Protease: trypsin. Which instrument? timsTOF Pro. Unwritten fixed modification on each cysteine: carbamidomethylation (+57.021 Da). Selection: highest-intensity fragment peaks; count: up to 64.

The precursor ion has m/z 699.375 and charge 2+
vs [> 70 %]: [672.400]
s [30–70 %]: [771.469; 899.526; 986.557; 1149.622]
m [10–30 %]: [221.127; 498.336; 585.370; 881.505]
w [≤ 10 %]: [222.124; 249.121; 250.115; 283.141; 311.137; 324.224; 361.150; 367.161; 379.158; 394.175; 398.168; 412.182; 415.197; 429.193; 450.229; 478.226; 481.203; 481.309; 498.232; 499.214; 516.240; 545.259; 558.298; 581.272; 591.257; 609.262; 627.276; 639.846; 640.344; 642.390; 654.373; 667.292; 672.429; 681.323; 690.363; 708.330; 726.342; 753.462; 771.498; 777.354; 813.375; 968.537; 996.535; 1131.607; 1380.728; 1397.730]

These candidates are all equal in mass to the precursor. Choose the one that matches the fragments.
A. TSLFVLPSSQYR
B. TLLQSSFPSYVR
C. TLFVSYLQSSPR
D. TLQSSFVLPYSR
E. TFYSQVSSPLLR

The answer is E, TFYSQVSSPLLR. b and y ions matched in the spectrum: 0 for A, 0 for B, 0 for C, 2 for D and 13 for E.

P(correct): 99%
Fragment ions:
  672.400 y6+
  986.557 y9+
  771.469 y7+
  1149.622 y10+
  899.526 y8+
  585.370 y5+
  498.336 y4+
  221.127 a2+
  412.182 b3+
  481.203 b4-H2O+
  249.121 b2+
  379.158 int(YSQ)
  1131.607 y10-H2O+
  708.330 b6-H2O+
  627.276 b5+
  609.262 b5-H2O+
  726.342 b6+
  499.214 b4+
  478.226 int(YSQV)
  311.137 int(FY)
  690.363 p-H2O++
  361.150 int(YSQ-H2O)
  324.224 int(PLL)
  283.141 int(FY-CO)
  481.309 y4-NH3+
  813.375 b7+
  1397.730 p+
  640.344 y11-H2O++ iso1
  394.175 b3-H2O+
  753.462 y7-H2O+
  639.846 y11-H2O++
  398.168 int(FYS)